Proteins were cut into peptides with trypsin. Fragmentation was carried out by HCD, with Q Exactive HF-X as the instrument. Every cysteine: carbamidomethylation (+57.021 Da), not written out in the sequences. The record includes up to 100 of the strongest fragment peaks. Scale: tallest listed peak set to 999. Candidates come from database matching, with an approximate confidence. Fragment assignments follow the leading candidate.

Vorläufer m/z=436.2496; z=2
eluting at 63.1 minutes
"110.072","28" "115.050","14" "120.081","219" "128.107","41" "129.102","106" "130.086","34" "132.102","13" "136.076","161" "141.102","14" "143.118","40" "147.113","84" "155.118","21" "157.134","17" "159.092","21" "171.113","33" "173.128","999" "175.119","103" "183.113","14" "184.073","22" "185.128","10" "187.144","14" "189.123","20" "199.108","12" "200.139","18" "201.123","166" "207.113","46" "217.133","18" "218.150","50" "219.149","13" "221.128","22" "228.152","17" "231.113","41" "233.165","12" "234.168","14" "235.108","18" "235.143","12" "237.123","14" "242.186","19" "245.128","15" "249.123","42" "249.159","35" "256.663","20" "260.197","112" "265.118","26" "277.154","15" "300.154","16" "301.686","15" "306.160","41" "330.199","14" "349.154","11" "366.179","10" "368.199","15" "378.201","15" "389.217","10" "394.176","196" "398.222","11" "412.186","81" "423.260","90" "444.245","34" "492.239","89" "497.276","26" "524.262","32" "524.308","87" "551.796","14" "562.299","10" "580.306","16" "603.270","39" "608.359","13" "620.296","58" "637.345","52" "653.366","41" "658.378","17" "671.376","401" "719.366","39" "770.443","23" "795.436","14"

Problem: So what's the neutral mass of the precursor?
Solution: Neutral mass = 2 × (m/z − 1.00728) = 870.485 Da.

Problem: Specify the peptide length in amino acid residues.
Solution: It contains 7 residues.

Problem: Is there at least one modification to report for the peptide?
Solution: None.

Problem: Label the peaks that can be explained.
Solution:
147.113 → y1 +K
260.197 → y2 +L
423.260 → y3 +Y
524.308 → y4 +T
671.376 → y5 +F
770.443 → y6 +V
201.123 → b2 +TV
129.102 → y1-H2O
130.086 → y1-NH3
242.186 → y2-H2O
653.366 → y5-H2O
183.113 → b2-H2O
173.128 → a2
221.128 → internal FT-CO
231.113 → internal FT-H2O
237.123 → internal TY-CO
249.123 → internal FT
249.159 → internal YL-CO
265.118 → internal TY
277.154 → internal YL
378.201 → internal TYL
394.176 → internal FTY-H2O
412.186 → internal FTY
120.081 → imm F
136.076 → imm Y

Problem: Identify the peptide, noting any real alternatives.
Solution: TVFTYLK 0.99

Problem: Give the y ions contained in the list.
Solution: y1, y2, y3, y4, y5 and y6.

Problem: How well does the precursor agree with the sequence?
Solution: Theoretical m/z 436.2498; mass error -0.5 ppm.

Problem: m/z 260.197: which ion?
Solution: m/z 260.197 = y2; the last 2 residues (LK), charge 1+.

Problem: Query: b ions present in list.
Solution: b2.